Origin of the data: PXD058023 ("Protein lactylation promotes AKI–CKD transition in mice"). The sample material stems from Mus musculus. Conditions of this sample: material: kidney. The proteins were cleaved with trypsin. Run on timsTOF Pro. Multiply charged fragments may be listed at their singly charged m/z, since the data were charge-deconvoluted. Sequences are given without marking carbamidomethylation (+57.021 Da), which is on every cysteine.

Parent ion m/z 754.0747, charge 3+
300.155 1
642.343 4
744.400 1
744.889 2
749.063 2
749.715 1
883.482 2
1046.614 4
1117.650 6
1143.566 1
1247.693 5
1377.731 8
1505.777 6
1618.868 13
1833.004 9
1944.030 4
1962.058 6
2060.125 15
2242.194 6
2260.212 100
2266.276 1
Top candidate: AEVQK[+86.0368]LQMEAPHIIVGTPGR
Chance of being right: 40%
Close rivals: anything else 60%
Observed mass: 2259.202 Da
Fragment annotation: b3 300.155, b5 642.343, y14-H2O++ 744.400, y14-NH3++ 744.889, b7 883.482, y10 1046.614, y11 1117.650, b9 1143.566, y13 1377.731, y14 1505.777, y15 1618.868, y16 1833.004, y17-NH3 1944.030, y18 2060.125, p 2260.212